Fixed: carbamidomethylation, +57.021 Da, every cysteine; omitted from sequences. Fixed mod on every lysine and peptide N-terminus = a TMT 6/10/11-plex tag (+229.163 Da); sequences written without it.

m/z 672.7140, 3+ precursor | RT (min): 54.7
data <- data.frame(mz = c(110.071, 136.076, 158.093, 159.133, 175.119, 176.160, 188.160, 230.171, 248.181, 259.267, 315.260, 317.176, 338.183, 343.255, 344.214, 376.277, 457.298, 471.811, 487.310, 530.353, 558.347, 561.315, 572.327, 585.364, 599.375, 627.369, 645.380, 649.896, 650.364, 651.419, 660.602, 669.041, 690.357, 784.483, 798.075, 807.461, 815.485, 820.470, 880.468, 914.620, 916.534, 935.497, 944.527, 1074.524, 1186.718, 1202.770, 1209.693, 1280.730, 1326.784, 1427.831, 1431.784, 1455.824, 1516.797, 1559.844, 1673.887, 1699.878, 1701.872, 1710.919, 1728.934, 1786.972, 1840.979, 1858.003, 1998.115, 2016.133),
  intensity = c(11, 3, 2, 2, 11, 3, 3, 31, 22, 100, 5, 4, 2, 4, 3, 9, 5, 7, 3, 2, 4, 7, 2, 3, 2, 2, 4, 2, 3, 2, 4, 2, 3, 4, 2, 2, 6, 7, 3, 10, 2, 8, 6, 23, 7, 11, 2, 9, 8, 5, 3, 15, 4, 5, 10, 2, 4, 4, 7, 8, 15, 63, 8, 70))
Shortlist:
  LNQKPSAEEWSIR | 0.99
Formula: C84[13C]8H148N22[15N]2O26 | Calculated monoisotopic mass: 2015.1206 Da | Explained intensity: 38% | Bond coverage: 9 of 12 | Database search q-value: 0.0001 | Order not shown by the fragments: P5-A7, W10-S11
Ions assigned: 2016.13 (p) | 230.17 (cleaved tag) | 1074.52 (y9) | 1455.82 (b9) | 175.12 (y1) | 1673.89 (y12) | 1326.78 (b8) | 1728.93 (b11) | 561.32 (y4) | 471.81 (b4^2) | 1427.83 (a9) | 457.30 (b2) | 1559.84 (y11) | 315.26 (a1) | 1710.92 (b11-18) | 343.26 (b1) | 1431.78 (y10) | 690.36 (y5) | 158.09 (y1-17) | 599.38 (b7^2)

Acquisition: The sample derives from Bacillus subtilis PY79. Proteolysis: trypsin. Mass spectrometer used: Orbitrap Fusion.